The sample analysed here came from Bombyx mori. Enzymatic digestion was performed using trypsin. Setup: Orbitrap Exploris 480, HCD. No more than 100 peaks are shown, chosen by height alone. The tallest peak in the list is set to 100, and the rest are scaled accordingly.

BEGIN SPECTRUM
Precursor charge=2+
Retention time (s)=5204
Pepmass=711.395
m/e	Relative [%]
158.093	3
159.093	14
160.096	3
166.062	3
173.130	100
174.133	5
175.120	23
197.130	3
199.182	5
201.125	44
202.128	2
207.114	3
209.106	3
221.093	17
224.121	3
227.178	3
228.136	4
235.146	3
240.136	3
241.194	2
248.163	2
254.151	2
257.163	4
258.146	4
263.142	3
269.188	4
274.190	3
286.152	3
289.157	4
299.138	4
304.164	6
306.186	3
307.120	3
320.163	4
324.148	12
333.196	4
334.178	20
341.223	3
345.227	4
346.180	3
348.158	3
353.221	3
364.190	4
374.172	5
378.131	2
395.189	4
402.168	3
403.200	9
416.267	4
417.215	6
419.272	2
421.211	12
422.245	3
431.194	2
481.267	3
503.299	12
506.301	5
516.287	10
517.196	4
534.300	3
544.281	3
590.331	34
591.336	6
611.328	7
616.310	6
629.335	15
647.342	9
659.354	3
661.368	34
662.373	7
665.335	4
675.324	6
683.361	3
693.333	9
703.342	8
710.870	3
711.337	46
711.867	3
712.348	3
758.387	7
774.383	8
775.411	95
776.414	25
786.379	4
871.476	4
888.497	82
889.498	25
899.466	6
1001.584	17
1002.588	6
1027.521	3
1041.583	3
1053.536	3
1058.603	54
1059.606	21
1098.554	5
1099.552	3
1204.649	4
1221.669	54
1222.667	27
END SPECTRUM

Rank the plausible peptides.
{"TVYGLLNASSAAVR": "confident"}

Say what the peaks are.
175.120 y1, 274.190 y2, 345.227 y3, 416.267 y4, 503.299 y5, 590.331 y6, 661.368 y7, 775.411 y8, 888.497 y9, 1001.584 y10, 1058.603 y11, 1221.669 y12, 201.125 b2, 364.190 b3, 421.211 b4, 534.300 b5, 158.093 y1-NH3, 257.163 y2-NH3, 758.387 y8-NH3, 871.476 y9-NH3, 1041.583 y11-NH3, 1204.649 y12-NH3, 346.180 b3-H2O, 403.200 b4-H2O, 516.287 b5-H2O, 173.130 a2, 506.301 a5, 199.182 internal LL-CO, 221.093 internal YG, 227.178 internal LL, 228.136 internal LN, 235.146 internal VY-CO, 263.142 internal VY, 320.163 internal VYG, 334.178 internal YGL, 341.223 internal LLN, 174.133 a2 isotope, 202.128 b2 isotope, 591.336 y6 isotope, 662.373 y7 isotope, 776.414 y8 isotope, 889.498 y9 isotope, 1002.588 y10 isotope, 1059.606 y11 isotope, 1222.667 y12 isotope

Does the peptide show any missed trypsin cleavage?
The peptide contains none.

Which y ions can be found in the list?
y1, y2, y3, y4, y5, y6, y7, y8, y9, y10, y11 and y12.